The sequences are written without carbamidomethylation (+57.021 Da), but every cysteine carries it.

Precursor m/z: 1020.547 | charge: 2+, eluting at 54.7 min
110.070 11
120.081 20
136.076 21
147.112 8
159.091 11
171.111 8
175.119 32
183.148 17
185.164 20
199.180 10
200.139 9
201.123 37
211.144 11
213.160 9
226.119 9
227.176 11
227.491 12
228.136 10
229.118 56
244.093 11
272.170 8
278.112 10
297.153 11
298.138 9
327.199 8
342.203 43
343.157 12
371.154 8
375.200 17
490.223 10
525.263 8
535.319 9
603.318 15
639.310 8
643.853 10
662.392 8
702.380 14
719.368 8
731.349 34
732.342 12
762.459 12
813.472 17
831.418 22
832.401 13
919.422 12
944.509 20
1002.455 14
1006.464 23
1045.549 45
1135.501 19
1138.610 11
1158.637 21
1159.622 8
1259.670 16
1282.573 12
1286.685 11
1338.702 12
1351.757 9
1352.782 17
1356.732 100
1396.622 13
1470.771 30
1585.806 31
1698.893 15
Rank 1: DIILDNPTLTLEVLDEAR
Reliability: firm
Could also be: -
Formula: C89H150N22O32 | Calculated monoisotopic mass: 2039.0787 Da | Intensity explained: 54% | Source protein: Protein-glutamine gamma-glutamyltransferase E (TGM3, A6QP57) | Protein positions: 587-604 | Organism: Bos taurus | Neutral mass: 2039.079 Da
Marked peaks:
175.119	y(1)
375.200	y(3)
490.223	y(4)
603.318	y(5)
702.380	y(6)
831.418	y(7)
944.509	y(8)
1045.549	y(9)
1158.637	y(10)
1259.670	y(11)
1356.732	y(12)
1470.771	y(13)
1585.806	y(14)
1698.893	y(15)
229.118	b(2)
342.203	b(3)
1338.702	b(12)
201.123	a(2)
185.164	int VL-CO
199.180	int II-CO
213.160	int VL
227.176	int II

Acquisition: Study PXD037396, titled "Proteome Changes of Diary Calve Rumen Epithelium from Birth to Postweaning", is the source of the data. Origin (species): Bos taurus. Sample details: strain: Holstein; material: rumen epithelium. The peptides come from proteins digested with trypsin. Peptides were fragmented with HCD and the spectra were recorded on Q Exactive HF.